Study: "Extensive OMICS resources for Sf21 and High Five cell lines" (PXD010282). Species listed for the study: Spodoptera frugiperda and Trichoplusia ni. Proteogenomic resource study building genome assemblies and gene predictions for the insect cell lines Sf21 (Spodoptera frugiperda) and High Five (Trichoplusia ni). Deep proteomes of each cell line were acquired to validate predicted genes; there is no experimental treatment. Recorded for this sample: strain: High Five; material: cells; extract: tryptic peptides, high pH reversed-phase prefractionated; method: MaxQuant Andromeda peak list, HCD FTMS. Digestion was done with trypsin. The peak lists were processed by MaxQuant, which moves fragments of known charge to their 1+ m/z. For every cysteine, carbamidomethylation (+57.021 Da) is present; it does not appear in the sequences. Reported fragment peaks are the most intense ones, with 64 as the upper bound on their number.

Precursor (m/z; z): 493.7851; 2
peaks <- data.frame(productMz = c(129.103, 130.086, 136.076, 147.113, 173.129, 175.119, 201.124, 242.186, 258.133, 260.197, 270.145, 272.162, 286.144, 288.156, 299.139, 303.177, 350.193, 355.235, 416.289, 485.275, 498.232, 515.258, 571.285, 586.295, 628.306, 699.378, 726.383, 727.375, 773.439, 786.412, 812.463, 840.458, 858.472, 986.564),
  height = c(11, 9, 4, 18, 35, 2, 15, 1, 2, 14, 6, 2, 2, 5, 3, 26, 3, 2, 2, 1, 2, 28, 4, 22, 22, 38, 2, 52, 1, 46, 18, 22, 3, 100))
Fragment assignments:
ion	m/z
y1 +K	147.113
y2 +L	260.197
y4 +GV	416.289
y7 +DLE	773.439
b5	571.285
b5(2+)	286.144
b6 +G	628.306
b7 +V	727.375
b8 +L	840.458
y1-H2O	129.103
y1-NH3	130.086
y2-H2O	242.186
a7	699.378
a8	812.463
p-NH3(2+)	485.275
p	986.564
Proposed sequence: GRDLEGVLK, probability 0.98
Modifications: none; Chemical formula: C42H75N13O14; Theoretical neutral mass: 985.5556 Da; Error: +0.0 ppm; Precursor neutral mass: 985.556 Da